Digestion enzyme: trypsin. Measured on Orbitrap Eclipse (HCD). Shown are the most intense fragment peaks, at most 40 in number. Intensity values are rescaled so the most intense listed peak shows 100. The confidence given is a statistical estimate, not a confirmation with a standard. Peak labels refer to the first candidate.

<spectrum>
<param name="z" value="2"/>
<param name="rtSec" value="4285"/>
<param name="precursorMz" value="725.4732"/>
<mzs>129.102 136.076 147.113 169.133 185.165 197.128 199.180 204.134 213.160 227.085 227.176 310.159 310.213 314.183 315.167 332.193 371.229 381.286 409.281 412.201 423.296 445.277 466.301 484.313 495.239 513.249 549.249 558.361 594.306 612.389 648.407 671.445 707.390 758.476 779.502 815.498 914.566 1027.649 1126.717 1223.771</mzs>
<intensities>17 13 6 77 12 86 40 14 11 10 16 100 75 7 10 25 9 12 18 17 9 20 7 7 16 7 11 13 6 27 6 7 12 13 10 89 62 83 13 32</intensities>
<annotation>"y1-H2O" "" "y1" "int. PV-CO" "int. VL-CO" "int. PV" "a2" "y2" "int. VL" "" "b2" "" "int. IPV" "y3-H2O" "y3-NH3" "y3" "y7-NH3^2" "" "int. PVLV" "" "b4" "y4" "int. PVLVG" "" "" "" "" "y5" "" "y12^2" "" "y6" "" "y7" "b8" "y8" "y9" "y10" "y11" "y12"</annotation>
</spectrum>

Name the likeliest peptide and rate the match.
LIPVLVGSILIQGK (high)

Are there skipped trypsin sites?
Zero.

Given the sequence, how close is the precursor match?
By calculation the m/z is 725.4738, which means an error of -0.8 ppm.